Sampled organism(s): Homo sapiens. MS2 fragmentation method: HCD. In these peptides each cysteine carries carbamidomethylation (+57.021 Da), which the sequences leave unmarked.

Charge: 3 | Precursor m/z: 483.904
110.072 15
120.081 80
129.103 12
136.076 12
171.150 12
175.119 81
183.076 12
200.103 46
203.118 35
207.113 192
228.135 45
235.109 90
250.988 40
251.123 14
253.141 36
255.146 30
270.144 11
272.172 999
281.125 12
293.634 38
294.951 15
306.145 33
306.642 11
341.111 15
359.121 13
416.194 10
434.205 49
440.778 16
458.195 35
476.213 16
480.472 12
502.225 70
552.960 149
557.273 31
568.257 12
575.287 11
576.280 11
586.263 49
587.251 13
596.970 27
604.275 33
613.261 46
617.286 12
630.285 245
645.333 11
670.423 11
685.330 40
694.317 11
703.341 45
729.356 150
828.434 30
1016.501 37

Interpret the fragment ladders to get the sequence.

At charge 3+, a precursor m/z of 483.904 gives a neutral mass of 1448.690 Da.

y ladder, read from the C-terminal end, beginning with water plus a proton (19.018):
y1 175.119: +156.101 = R
y2 272.172: +97.053 = P
y4 502.225: +230.053 = tentatively D + D
y5 630.285: +128.060 = Q
y6 729.356: +99.071 = V
y ion 1016.501: +287.145 = possibly M + R, or T + W
The gap from the last y ion to the whole peptide (MH+) is 433.20, which corresponds to a gap of unknown composition

b series read N-terminus first; origin at a proton (1.007):
b2 235.109: +234.102 = possibly A + Y, or F + S, or H + P
b3 306.145: +71.036 = A
b4 434.205: +128.060 = Q

Result: [234.102 Da]AQ[287.145 Da]VQ[230.053 Da]PR, incomplete where a mass is shown.

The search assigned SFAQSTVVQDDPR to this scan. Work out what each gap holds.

- SF: calculated 234.100, observed 234.102
- STV: calculated 287.148, observed 287.145
- DD: calculated 230.054, observed 230.053
The whole peptide comes to 1448.690 Da, against 1448.690 measured.

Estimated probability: 99%
Annotated peaks: 120.081 -> F immonium, 175.119 -> y1, 200.103 -> int AQ, 207.113 -> a2, 228.135 -> int VQ, 235.109 -> b2, 255.146 -> y2-NH3, 272.172 -> y2, 306.145 -> b3, 306.642 -> y5-H2O++, 359.121 -> int QDD, 416.194 -> b4-H2O, 434.205 -> b4, 502.225 -> y4, 604.275 -> b6-H2O, 613.261 -> y5-NH3, 630.285 -> y5, 703.341 -> b7-H2O, 729.356 -> y6, 1016.501 -> y9